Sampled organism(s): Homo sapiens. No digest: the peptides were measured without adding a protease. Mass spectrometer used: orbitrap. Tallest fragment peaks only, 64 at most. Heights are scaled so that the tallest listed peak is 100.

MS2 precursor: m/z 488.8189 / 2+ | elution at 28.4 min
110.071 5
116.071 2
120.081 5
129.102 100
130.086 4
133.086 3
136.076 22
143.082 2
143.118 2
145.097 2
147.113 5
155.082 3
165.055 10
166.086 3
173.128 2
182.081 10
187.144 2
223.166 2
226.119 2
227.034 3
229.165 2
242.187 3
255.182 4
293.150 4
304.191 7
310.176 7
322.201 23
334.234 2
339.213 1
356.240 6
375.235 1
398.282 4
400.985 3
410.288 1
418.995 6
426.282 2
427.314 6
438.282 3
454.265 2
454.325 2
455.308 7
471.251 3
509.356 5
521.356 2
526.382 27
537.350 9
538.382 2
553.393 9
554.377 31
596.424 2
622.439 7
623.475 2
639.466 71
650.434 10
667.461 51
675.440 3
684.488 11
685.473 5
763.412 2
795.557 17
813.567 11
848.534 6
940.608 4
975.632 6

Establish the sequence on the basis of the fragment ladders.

Precursor: m/z 488.8189; charge: 2+; neutral mass: 975.623 Da.

y fragments, read from the C-terminus, starting with one water and one proton (19.018):
y1 182.081: +163.063 = Y
y2 310.176: +128.095 = K
y? 848.534: +538.358 = an unresolved gap
Delta (MH+ - last y): 128.10 = K

b series, read from the N-terminus, starting from a proton (1.007):
b? 356.240: +355.233 = an unresolved gap
b? 455.308: +99.068 = V
b? 554.377: +99.069 = V
b? 667.461: +113.084 = L/I
b? 795.557: +128.096 = K
Subtract the last b ion from the whole peptide (MH+, less water): 163.06 = Y

Across the two ladders, b 356.240 to the complement of y 848.534: 227.14 = a gap consistent with A + R, or L/I + N, or Q + V

From these steps alone: K(227.14 Da)VVLKY. I and L are not distinguished.

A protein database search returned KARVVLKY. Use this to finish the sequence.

AR accounts for the 227.14 gap (calc. 227.138).
Its calculated mass is 975.623 Da, and the precursor gives 975.623.

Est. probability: 99%
Marked peaks: y1 (182.08); y2 (310.18); y7 (848.53); b3 (356.24); b4 (455.31); b5 (554.38); b6 (667.46); b6++ (334.23); b7 (795.56); b7++ (398.28); y2-NH3 (293.15); b3-NH3 (339.21); b4-NH3 (438.28); b5-NH3 (537.35); b6-NH3 (650.43); a4 (427.31); a5 (526.38); a6 (639.47); ARVV internal (426.28); imm Y (136.08)